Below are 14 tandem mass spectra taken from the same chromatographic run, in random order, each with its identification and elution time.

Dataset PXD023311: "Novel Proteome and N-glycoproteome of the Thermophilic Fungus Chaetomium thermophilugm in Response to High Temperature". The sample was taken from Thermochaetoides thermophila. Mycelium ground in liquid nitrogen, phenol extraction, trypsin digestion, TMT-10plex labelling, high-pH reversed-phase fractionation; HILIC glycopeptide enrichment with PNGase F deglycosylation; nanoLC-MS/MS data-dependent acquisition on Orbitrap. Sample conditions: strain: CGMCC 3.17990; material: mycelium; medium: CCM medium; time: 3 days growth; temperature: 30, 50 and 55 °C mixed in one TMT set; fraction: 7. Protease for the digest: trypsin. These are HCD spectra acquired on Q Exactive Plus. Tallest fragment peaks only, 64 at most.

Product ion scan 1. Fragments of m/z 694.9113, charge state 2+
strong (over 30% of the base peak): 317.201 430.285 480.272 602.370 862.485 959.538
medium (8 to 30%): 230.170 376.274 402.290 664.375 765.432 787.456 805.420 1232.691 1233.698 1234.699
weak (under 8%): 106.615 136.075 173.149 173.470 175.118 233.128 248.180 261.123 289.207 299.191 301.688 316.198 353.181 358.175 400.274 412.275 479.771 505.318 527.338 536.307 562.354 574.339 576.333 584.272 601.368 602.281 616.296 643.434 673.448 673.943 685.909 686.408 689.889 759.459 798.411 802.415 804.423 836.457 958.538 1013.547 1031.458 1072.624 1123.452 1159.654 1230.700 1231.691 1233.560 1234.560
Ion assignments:
  376.274 y(1) +K(+229.16)
  505.318 y(2) +E
  602.370 y(3) +P
  765.432 y(4) +Y
  862.485 y(5) +P
  959.538 y(6) +P
  480.272 y(6)²⁺
  1072.624 y(7) +L
  317.201 b(1) +(+229.16)-S
  430.285 b(2) +L
  527.338 b(3) +P
  787.456 b(5) +PY
  1013.547 b(7) +PE
  412.275 b(2)-H2O
  289.207 a(1)
  402.290 a(2)
  759.459 a(5)
  685.909 parent-H2O²⁺
  233.128 int(PY-CO)
  261.123 int(PY)
  358.175 int(PPY)
  584.272 int(PPYPE)
  136.075 Imm-Y
  230.170 intact tag
  686.408 parent-H2O²⁺ M+1
Ranked matches:
* (+229.16)-SLPPYPEK(+229.16) [0.99]
Elution time: 18.6 minutes

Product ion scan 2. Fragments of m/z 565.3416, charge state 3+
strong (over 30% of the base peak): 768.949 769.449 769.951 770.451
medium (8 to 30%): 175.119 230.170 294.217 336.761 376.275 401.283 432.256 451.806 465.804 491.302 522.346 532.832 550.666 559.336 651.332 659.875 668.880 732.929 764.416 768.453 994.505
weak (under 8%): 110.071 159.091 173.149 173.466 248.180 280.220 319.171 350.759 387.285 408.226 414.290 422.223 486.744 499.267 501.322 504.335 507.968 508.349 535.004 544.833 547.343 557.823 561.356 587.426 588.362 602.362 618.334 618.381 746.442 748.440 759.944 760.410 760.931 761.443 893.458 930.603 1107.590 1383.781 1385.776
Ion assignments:
  376.275 y(1) +K(+229.16)
  491.302 y(2) +D
  651.332 y(3) +C(+57.02)
  764.416 y(4) +L
  893.458 y(5) +E
  994.505 y(6) +T
  1107.590 y(7) +I
  587.426 b(1) +(+229.16)-K(+229.16)
  294.217 b(1)²⁺
  350.759 b(2)²⁺ +I
  401.283 b(3)²⁺ +T
  930.603 b(4) +E
  465.804 b(4)²⁺
  522.346 b(5)²⁺ +L
  602.362 b(6)²⁺ +C(+57.02)
  659.875 b(7)²⁺ +D
  559.336 parent-H2O³⁺
  230.170 intact tag
Ranked matches:
* (+229.16)-K(+229.16)ITELC(+57.02)DK(+229.16) [0.99]
Elution time: 16.6 minutes

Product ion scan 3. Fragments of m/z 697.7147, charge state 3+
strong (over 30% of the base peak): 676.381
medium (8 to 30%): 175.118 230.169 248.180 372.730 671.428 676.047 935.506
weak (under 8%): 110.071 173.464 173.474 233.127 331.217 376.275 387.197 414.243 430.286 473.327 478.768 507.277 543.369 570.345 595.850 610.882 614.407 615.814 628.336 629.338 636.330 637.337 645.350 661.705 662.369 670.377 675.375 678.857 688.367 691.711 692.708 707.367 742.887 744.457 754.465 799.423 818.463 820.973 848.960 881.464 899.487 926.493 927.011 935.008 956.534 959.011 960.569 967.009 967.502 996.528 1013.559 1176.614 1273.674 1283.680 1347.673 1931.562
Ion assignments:
  175.118 y(1) +R
  387.197 y(3) +PD
  744.457 y(4) +K(+229.16)
  372.730 y(4)²⁺
  956.534 y(6) +PD
  478.768 y(6)²⁺
  1013.559 y(7) +G
  507.277 y(7)²⁺
  1176.614 y(8) +Y
  1273.674 y(9) +P
  637.337 y(9)²⁺
  331.217 b(1) +(+229.16)-T
  430.286 b(2) +V
  543.369 b(3) +L
  614.407 b(4) +A
  671.428 b(5) +G
  818.463 b(6) +M(+15.99)
  1347.673 b(11)
  959.011 b(14)²⁺ +K(+229.16)PD
  996.528 y(7)-NH3
  628.336 y(9)-H2O²⁺
  754.465 b(6)-CH4SO
  1283.680 b(11)-CH4SO
  676.381 parent-CH4SO³⁺
  691.711 parent-H2O³⁺
  570.345 int(PDK(+229.16))
  230.169 intact tag
Ranked matches:
* (+229.16)-TVLAGM(+15.99)PYGPDK(+229.16)PDR [0.99]
Elution time: 16.0 minutes

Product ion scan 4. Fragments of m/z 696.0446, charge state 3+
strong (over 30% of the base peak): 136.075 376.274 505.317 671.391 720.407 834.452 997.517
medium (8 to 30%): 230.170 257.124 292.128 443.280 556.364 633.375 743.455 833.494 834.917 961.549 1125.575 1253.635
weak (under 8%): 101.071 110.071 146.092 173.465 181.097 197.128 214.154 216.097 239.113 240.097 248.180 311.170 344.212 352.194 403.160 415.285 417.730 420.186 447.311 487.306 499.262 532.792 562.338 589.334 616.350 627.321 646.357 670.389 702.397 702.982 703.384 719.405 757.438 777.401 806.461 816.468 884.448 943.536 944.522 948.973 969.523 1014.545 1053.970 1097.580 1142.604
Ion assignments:
  376.274 y(1) +K(+229.16)
  505.317 y(2) +E
  633.375 y(3) +Q
  720.407 y(4) +S
  833.494 y(5) +I
  961.549 y(6) +Q
  344.212 b(1) +(+229.16)-N
  443.280 b(2) +V
  556.364 b(3) +I
  671.391 b(4) +D
  834.452 b(5) +Y
  997.517 b(6) +Y
  1125.575 b(7) +Q
  1253.635 b(8) +Q
  487.306 y(2)-H2O
  616.350 y(3)-NH3
  702.397 y(4)-H2O
  703.384 y(4)-NH3
  352.194 y(4)-NH3²⁺
  816.468 y(5)-NH3
  943.536 y(6)-H2O
  944.522 y(6)-NH3
  415.285 a(2)
  806.461 a(5)
  969.523 a(6)
  1097.580 a(7)
  216.097 int(SQ)
  257.124 int(QQ)
  292.128 int(YQ)
  420.186 int(YQQ)
  101.071 Imm-Q
  136.075 Imm-Y
  230.170 intact tag
Ranked matches:
* (+229.16)-NVIDYYQQISQEK(+229.16) [0.99]
Elution time: 28.0 minutes

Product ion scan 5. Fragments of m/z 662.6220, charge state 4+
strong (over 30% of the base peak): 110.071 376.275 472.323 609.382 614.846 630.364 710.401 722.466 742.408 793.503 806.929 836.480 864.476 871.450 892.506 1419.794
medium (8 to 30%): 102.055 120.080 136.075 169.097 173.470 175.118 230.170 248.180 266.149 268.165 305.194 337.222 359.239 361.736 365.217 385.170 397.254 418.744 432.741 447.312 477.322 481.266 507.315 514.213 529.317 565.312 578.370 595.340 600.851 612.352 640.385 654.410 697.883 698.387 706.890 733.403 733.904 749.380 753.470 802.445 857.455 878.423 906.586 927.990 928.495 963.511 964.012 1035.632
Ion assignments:
  175.118 y(1) +R
  359.239 y(3) +AL
  472.323 y(4) +I
  609.382 y(5) +H
  305.194 y(5)²⁺
  722.466 y(6) +L
  361.736 y(6)²⁺
  793.503 y(7) +A
  397.254 y(7)²⁺
  906.586 y(8) +I
  1035.632 y(9) +E
  1419.794 y(13)
  710.401 y(13)²⁺
  892.506 y(17)²⁺
  595.340 y(17)³⁺
  529.317 b(3) +(+229.16)-GLE
  630.364 b(4) +T
  864.476 b(6) +PH
  432.741 b(6)²⁺
  481.266 b(7)²⁺ +P
  565.312 b(9)²⁺ +PA
  614.846 b(10)²⁺ +V
  706.890 b(12)²⁺ +PS
  742.408 b(13)²⁺ +A
  806.929 b(14)²⁺ +E
  871.450 b(15)²⁺ +E
  927.990 b(16)²⁺ +I
  963.511 b(17)²⁺ +A
  612.352 b(4)-H2O
  697.883 b(12)-H2O²⁺
  733.403 b(13)-H2O²⁺
  836.480 a(6)
  169.097 int(PA)
  266.149 int(PPA)
  268.165 int(PAV)
  365.217 int(PPAV)
  385.170 int(PSAE)
  514.213 int(PSAEE)
  102.055 Imm-E
  110.071 Imm-H
  230.170 intact tag
  698.387 b(12)-H2O²⁺ M+1
  733.904 b(13)-H2O²⁺ M+1
  928.495 b(16)²⁺ M+1
  964.012 b(17)²⁺ M+1
Ranked matches:
* (+229.16)-GLETPHPPAVPSAEEIALHIALR [0.99]
Elution time: 29.2 minutes

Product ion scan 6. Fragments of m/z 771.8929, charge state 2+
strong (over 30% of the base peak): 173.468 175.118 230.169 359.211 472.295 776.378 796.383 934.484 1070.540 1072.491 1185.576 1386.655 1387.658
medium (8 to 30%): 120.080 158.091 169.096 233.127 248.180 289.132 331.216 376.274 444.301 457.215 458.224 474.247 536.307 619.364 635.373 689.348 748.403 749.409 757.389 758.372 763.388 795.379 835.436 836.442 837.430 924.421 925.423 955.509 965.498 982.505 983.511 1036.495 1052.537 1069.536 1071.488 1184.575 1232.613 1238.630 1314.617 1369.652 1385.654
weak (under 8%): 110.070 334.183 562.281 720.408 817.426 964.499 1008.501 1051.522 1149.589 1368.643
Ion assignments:
  175.118 y(1) +R
  474.247 y(4) +PAM
  795.379 y(7) +SFS
  924.421 y(8) +E
  1071.488 y(9) +F
  1184.575 y(10) +I
  359.211 b(1) +(+229.16)-E
  472.295 b(2) +I
  619.364 b(3) +F
  748.403 b(4) +E
  835.436 b(5) +S
  982.505 b(6) +F
  1069.536 b(7) +S
  158.091 y(1)-NH3
  289.132 y(2)-NH3
  817.426 b(5)-H2O
  964.499 b(6)-H2O
  1051.522 b(7)-H2O
  331.216 a(1)
  444.301 a(2)
  720.408 a(4)
  120.080 Imm-F
  230.169 intact tag
Ranked matches:
* (+229.16)-EIFESFSPAMR [0.99]
Elution time: 28.8 minutes

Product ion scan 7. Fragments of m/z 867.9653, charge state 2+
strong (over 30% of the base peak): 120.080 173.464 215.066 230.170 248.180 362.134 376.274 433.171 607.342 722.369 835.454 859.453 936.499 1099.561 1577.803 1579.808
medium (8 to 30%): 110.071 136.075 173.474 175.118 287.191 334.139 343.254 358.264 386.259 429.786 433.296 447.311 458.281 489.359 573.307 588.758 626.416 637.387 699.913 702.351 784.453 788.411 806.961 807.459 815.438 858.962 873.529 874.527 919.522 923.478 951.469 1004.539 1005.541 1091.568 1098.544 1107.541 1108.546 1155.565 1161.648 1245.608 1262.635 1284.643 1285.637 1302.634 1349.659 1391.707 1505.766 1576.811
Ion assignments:
  376.274 y(1) +K(+229.16)
  433.296 y(2) +G
  637.387 y(4) +GF
  784.453 y(5) +F
  1004.539 y(7) +GY
  1091.568 y(8) +S
  1262.635 y(10) +GN
  1349.659 y(11) +S
  287.191 b(1) +(+229.16)-G
  386.259 b(2) +V
  788.411 b(7)
  951.469 b(8) +Y
  1098.544 b(9) +F
  1155.565 b(10) +G
  1302.634 b(11) +F
  1245.608 y(10)-NH3
  358.264 a(2)
  923.478 a(8)
  858.962 parent-H2O²⁺
  859.453 parent-NH3²⁺
  120.080 Imm-F
  136.075 Imm-Y
  230.170 intact tag
  1005.541 y(7) M+1
Ranked matches:
* (+229.16)-GVSGNSGYFGFGK(+229.16) [0.99]
Elution time: 25.1 minutes

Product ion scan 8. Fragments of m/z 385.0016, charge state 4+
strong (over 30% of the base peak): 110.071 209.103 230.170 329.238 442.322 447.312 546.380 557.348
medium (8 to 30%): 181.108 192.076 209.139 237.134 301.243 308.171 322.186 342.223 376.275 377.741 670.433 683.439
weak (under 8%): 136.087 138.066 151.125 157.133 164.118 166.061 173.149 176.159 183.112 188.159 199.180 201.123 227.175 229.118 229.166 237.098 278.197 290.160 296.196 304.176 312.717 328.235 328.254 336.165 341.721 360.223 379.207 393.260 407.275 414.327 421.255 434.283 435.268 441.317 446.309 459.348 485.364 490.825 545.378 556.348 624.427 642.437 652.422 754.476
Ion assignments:
  376.275 y(1) +K(+229.16)
  447.312 y(2) +A
  546.380 y(3) +V
  683.439 y(4) +H
  342.223 y(4)²⁺
  754.476 y(5) +A
  377.741 y(5)²⁺
  434.283 y(6)²⁺ +I
  490.825 y(7)²⁺ +L
  329.238 b(1) +(+229.16)-V
  442.322 b(2) +L
  557.348 b(3) +D
  670.433 b(4) +L
  652.422 b(4)-H2O
  301.243 a(1)
  414.327 a(2)
  642.437 a(4)
  181.108 int(AH-CO)
  199.180 int(LI-CO)
  201.123 int(LD-CO)
  209.103 int(AH)
  209.139 int(HV-CO)
  227.175 int(LI)
  229.118 int(LD)
  237.134 int(HV)
  308.171 int(AHV)
  322.186 int(IAH)
  379.207 int(AHVA)
  421.255 int(IAHV)
  435.268 int(LIAH)
  110.071 Imm-H
  230.170 intact tag
Ranked matches:
* (+229.16)-VLDLIAHVAK(+229.16) [0.99]
Elution time: 30.5 minutes

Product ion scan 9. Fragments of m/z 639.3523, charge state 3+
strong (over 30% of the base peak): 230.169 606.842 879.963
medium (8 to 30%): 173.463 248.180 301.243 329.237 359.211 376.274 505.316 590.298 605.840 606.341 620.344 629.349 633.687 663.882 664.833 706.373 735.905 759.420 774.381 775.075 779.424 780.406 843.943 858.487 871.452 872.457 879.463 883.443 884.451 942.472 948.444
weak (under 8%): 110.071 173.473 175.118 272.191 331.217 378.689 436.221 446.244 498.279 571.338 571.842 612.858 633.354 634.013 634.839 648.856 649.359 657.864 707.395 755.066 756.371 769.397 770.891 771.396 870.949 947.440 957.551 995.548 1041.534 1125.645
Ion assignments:
  376.274 y(1) +K(+229.16)
  505.316 y(2) +E
  620.344 y(3) +D
  571.842 y(8)²⁺
  663.882 y(10)²⁺ +PS
  707.395 y(11)²⁺ +S
  735.905 y(12)²⁺ +G
  779.424 y(13)²⁺ +S
  359.211 b(1) +(+229.16)-E
  446.244 b(2) +S
  590.298 b(4) +GS
  774.381 b(6) +PS
  942.472 b(8) +PA
  1041.534 b(9) +V
  648.856 b(11)²⁺ +VR
  706.373 b(12)²⁺ +D
  770.891 b(13)²⁺ +E
  759.420 y(4)-NH3
  858.487 y(5)-NH3
  957.551 y(6)-NH3
  1125.645 y(8)-NH3
  606.842 y(9)-NH3²⁺
  756.371 b(6)-H2O
  331.217 a(1)
  633.354 parent-H2O³⁺
  230.169 intact tag
  633.687 parent-H2O³⁺ M+1
  649.359 b(11)²⁺ M+1
  771.396 b(13)²⁺ M+1
Ranked matches:
* (+229.16)-ESGSPSPAVVRDEK(+229.16) [0.99]
Elution time: 11.3 minutes

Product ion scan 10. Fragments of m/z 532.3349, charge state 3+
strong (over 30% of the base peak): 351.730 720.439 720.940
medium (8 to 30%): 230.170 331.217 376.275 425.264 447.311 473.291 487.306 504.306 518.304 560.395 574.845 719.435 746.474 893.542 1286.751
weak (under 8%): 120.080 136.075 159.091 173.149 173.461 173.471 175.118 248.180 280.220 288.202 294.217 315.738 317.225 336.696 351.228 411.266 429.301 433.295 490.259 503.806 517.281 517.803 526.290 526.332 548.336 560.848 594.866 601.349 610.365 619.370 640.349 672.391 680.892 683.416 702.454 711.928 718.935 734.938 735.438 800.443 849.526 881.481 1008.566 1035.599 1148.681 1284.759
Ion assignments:
  376.275 y(1) +K(+229.16)
  447.311 y(2) +A
  560.395 y(3) +L
  746.474 y(4) +W
  893.542 y(5) +F
  1008.566 y(6) +D
  294.217 b(1)²⁺ +(+229.16)-K(+229.16)
  702.454 b(2) +D
  351.730 b(2)²⁺
  849.526 b(3) +F
  425.264 b(3)²⁺
  1035.599 b(4) +W
  518.304 b(4)²⁺
  1148.681 b(5) +L
  574.845 b(5)²⁺
  610.365 b(6)²⁺ +A
  429.301 y(2)-H2O
  526.332 parent-H2O³⁺
  120.080 Imm-F
  159.091 Imm-W
  230.170 intact tag
Ranked matches:
* (+229.16)-K(+229.16)DFWLAK(+229.16) [0.99]
Elution time: 24.7 minutes

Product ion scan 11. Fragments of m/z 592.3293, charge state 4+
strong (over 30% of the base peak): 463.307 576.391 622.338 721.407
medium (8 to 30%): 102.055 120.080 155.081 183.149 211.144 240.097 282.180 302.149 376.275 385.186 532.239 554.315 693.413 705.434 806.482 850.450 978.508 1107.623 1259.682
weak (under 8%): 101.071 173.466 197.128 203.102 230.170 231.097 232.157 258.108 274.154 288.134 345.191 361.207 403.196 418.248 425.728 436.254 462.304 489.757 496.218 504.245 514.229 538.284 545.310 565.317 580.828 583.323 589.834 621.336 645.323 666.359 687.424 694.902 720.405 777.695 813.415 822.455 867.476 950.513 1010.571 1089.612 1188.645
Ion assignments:
  376.275 y(1) +K(+229.16)
  463.307 y(2) +S
  232.157 y(2)²⁺
  576.391 y(3) +I
  705.434 y(4) +E
  806.482 y(5) +T
  1010.571 y(7) +GF
  1107.623 y(8) +P
  554.315 y(8)²⁺
  589.834 y(9)²⁺ +A
  694.902 y(11)²⁺ +PL
  418.248 b(2) +(+229.16)-TS
  565.317 b(3) +F
  622.338 b(4) +G
  721.407 b(5) +V
  850.450 b(6) +E
  978.508 b(7) +Q
  1188.645 b(9) +PL
  1259.682 b(10) +A
  687.424 y(4)-H2O
  1089.612 y(8)-H2O
  545.310 y(8)-H2O²⁺
  580.828 y(9)-H2O²⁺
  693.413 a(5)
  822.455 a(6)
  950.513 a(7)
  155.081 int(PG)
  183.149 int(PL-CO)
  203.102 int(TE-CO)
  211.144 int(PL)
  231.097 int(TE)
  240.097 int(EQ-H2O)
  258.108 int(EQ)
  282.180 int(PLA)
  302.149 int(PGF)
  403.196 int(PGFT)
  436.254 int(PLAPG)
  532.239 int(PGFTE)
  583.323 int(PLAPGF)
  645.323 int(PGFTEI)
  101.071 Imm-Q
  102.055 Imm-E
  120.080 Imm-F
  230.170 intact tag
Ranked matches:
* (+229.16)-TSFGVEQPLAPGFTEISK(+229.16) [0.99]
Elution time: 29.1 minutes

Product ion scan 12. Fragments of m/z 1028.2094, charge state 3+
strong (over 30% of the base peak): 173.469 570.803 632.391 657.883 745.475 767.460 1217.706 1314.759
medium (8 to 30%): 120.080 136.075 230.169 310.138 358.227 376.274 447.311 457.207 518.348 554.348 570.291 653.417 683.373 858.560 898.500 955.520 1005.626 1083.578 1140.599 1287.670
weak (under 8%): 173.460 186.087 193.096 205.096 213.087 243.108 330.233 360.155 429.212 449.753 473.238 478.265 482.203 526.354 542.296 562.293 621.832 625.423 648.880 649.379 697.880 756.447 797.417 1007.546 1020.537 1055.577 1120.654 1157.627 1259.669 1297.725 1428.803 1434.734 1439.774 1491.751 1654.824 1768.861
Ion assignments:
  376.274 y(1) +K(+229.16)
  447.311 y(2) +A
  518.348 y(3) +A
  632.391 y(4) +N
  745.475 y(5) +L
  858.560 y(6) +I
  1005.626 y(7) +F
  1120.654 y(8) +D
  1217.706 y(9) +P
  1314.759 y(10) +P
  657.883 y(10)²⁺
  1428.803 y(11) +N
  358.227 b(1) +(+229.16)-Q
  554.348 b(3) +PV
  653.417 b(4) +V
  767.460 b(5) +N
  898.500 b(6) +M
  955.520 b(7) +G
  1083.578 b(8) +Q
  1140.599 b(9) +G
  1287.670 b(10) +F
  1434.734 b(11) +F
  1491.751 b(12) +G
  1654.824 b(13) +Y
  1768.861 b(14) +N
  1297.725 y(10)-NH3
  648.880 y(10)-H2O²⁺
  330.233 a(1)
  526.354 a(3)
  625.423 a(4)
  1259.669 a(10)
  186.087 int(GQ)
  205.096 int(GF)
  213.087 int(PD)
  243.108 int(GQG)
  310.138 int(PPD)
  360.155 int(PDF)
  457.207 int(PPDF)
  473.238 int(PDFI)
  482.203 int(FGYN)
  570.291 int(PPDFI)
  683.373 int(PPDFIL)
  120.080 Imm-F
  136.075 Imm-Y
  230.169 intact tag
  649.379 y(10)-H2O²⁺ M+1
Ranked matches:
* (+229.16)-QPVVNMGQGFFGYNPPDFILNAAK(+229.16) [0.99]
Elution time: 34.7 minutes

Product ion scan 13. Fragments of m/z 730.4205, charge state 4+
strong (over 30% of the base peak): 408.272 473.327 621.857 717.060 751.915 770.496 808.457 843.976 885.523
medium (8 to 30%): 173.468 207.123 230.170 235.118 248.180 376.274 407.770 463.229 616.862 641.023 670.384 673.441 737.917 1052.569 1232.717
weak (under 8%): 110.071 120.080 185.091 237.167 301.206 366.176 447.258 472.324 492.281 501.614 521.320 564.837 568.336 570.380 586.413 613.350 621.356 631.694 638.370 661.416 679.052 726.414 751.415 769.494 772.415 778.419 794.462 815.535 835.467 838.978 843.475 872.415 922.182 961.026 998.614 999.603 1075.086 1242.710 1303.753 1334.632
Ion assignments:
  376.274 y(1) +K(+229.16)
  473.327 y(2) +P
  237.167 y(2)²⁺
  586.413 y(3) +L
  673.441 y(4) +S
  770.496 y(5) +P
  885.523 y(6) +D
  998.614 y(7) +I
  568.336 y(8)²⁺ +H
  1232.717 y(9) +P
  616.862 y(9)²⁺
  1303.753 y(10) +A
  838.978 y(13)²⁺ +PYL
  1052.569 y(17)²⁺
  815.535 b(3) +(+229.16)-IK(+229.16)D
  408.272 b(3)²⁺
  521.320 b(5)²⁺ +PE
  564.837 b(6)²⁺ +S
  1242.710 b(7) +N
  621.857 b(7)²⁺
  670.384 b(8)²⁺ +P
  751.915 b(9)²⁺ +Y
  808.457 b(10)²⁺ +L
  843.976 b(11)²⁺ +A
  961.026 b(13)²⁺ +PH
  641.023 b(13)³⁺
  1075.086 b(15)²⁺ +ID
  717.060 b(15)³⁺
  778.419 b(17)³⁺ +PS
  613.350 b(7)-NH3²⁺
  835.467 b(11)-NH3²⁺
  185.091 int(PS)
  207.123 int(PH-CO)
  235.118 int(PH)
  366.176 int(HID)
  463.229 int(PHID)
  110.071 Imm-H
  230.170 intact tag
Ranked matches:
* (+229.16)-IK(+229.16)DPESNPYLAPHIDPSLPK(+229.16) [0.99]
Elution time: 22.9 minutes

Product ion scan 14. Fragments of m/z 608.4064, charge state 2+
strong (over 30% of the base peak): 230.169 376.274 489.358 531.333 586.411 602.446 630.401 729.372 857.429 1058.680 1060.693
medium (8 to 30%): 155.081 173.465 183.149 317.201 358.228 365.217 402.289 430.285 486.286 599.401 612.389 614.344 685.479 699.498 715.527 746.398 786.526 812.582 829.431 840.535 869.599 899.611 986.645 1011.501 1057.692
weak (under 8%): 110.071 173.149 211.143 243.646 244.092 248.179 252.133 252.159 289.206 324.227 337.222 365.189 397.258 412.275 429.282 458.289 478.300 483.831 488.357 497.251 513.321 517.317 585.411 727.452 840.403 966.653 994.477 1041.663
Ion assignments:
  376.274 y(1) +K(+229.16)
  489.358 y(2) +L
  602.446 y(3) +I
  699.498 y(4) +P
  786.526 y(5) +S
  899.611 y(6) +I
  317.201 b(1) +(+229.16)-S
  430.285 b(2) +I
  517.317 b(3) +S
  727.452 b(5) +PI
  840.535 b(6) +L
  585.411 y(3)-NH3
  412.275 b(2)-H2O
  289.206 a(1)
  402.289 a(2)
  599.401 parent-H2O²⁺
  324.227 int(PIL)
  230.169 intact tag
Ranked matches:
* (+229.16)-SISPILK(+229.16) [0.99]
Elution time: 21.9 minutes